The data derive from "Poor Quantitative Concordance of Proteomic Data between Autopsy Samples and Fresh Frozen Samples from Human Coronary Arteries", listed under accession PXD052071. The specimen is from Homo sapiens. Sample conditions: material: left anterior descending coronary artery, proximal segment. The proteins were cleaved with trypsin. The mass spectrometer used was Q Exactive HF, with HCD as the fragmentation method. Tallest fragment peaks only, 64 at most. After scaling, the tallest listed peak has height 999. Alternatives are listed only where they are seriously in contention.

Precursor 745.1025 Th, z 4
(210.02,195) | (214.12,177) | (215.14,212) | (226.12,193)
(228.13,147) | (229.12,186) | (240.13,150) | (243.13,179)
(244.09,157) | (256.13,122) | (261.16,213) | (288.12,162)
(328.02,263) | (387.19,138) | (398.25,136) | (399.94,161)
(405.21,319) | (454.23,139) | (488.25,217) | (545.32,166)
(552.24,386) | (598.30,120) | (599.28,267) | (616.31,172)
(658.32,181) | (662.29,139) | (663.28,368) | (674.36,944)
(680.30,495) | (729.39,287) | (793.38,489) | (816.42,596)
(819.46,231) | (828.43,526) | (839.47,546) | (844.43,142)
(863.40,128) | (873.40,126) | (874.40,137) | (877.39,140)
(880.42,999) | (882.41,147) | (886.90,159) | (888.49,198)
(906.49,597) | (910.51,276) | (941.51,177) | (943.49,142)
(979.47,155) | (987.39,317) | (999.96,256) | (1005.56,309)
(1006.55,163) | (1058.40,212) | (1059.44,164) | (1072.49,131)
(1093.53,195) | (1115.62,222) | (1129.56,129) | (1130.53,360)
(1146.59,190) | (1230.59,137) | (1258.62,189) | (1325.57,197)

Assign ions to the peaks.
- y2, 261.16
- y4, 405.21
- y5, 552.24
- y6, 680.30
- y7, 793.38
- y8, 880.42
- y9, 979.47
- y10, 1093.53
- b3, 398.25
- b4, 545.32
- b5, 674.36
- b7, 828.43
- b8, 941.51
- b11, 1258.62
- b17++, 999.96
- y4-H2O, 387.19
- y5-CH4SO, 488.25
- y6-H2O, 662.29
- y6-NH3, 663.28
- y7-CH4SO, 729.39
- y8-CH4SO, 816.42
- y8-NH3, 863.40
- b15-H2O++, 877.39
- int NV, 214.12
- int TL, 215.14
- int LN, 228.13

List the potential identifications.
  RQIFEPGLGMEHC(+57.02)DTLNVSLQM(+15.99)GSNK: 0.99

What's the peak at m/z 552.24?
m/z 552.24 is due to y5, that is, the last 5 residues (MGSNK), charge 1+.

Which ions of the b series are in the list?
b3, b4, b5, b7, b8, b11 and b17.

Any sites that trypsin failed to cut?
Uncut after R1; total 1.

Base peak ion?
The peak at m/z 880.42 is assigned to y8, which represents the last 8 residues (SLQMGSNK), charge 1+.